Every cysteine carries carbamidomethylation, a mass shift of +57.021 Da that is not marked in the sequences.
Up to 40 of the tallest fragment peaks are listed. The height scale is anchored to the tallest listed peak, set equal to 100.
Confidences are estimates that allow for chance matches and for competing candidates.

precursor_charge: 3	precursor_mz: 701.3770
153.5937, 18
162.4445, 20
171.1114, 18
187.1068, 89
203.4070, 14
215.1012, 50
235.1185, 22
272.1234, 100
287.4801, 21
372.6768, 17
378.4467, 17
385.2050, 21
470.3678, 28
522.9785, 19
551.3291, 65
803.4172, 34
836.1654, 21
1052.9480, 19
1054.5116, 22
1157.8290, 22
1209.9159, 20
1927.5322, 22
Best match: DVGLIGSHGQTVHHLPHGIK
Chance of being right: 60%
Runners-up: none
Annotation: 551.3291 -> y5, 215.1012 -> b2, 272.1234 -> b3, 385.2050 -> b4, 187.1068 -> a2, 171.1114 -> GL internal, 235.1185 -> PH internal

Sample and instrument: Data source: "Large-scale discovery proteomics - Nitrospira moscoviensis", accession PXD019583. Sample from Nitrospira moscoviensis. Sample details: run type: fraction series; strain: M-1; genome: NZ_CP011801.1; material: cells; medium: NOB mineral salts medium with nitrite; setting: membrane bioreactor, steady state; extract: soluble protein fraction, high pH reversed-phase fractionated; fraction: high pH fraction 6. The proteins underwent trypsin digestion. The spectra were recorded on Q Exactive.